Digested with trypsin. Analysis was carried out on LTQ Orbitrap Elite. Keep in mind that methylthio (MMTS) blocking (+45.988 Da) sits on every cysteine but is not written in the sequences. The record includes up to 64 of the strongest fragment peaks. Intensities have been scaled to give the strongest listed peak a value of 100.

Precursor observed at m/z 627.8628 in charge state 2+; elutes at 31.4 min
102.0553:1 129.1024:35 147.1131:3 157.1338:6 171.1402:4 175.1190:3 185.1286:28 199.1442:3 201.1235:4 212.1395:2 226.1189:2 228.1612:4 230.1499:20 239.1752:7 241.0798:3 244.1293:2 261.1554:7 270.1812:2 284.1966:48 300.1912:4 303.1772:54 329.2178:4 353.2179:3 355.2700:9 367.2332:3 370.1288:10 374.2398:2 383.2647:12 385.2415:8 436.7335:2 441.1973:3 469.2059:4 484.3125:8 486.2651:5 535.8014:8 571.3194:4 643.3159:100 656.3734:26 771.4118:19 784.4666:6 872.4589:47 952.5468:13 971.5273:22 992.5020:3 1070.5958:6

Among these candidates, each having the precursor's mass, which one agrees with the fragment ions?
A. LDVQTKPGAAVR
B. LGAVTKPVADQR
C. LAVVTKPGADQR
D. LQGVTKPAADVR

Best fit: C
Matched ions (b and y): 2 for A, 4 for B, 16 for C and 2 for D.

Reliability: 99%
Matched peaks:
157.1338	a2
175.1190	y1
185.1286	b2
199.1442	internal-VV
201.1235	internal-VT
212.1395	internal-TK-H2O
226.1189	internal-PGA
230.1499	internal-TK
270.1812	internal-AVV
284.1966	b3
300.1912	internal-VVT
303.1772	y2
329.2178	internal-VTK
355.2700	a4
383.2647	b4
436.7335	y8(2+)
469.2059	internal-PGADQ
484.3125	b5
486.2651	y9(2+)
535.8014	y10(2+)
571.3194	y11(2+)
643.3159	y6
771.4118	y7
872.4589	y8
952.5468	b10
971.5273	y9
1070.5958	y10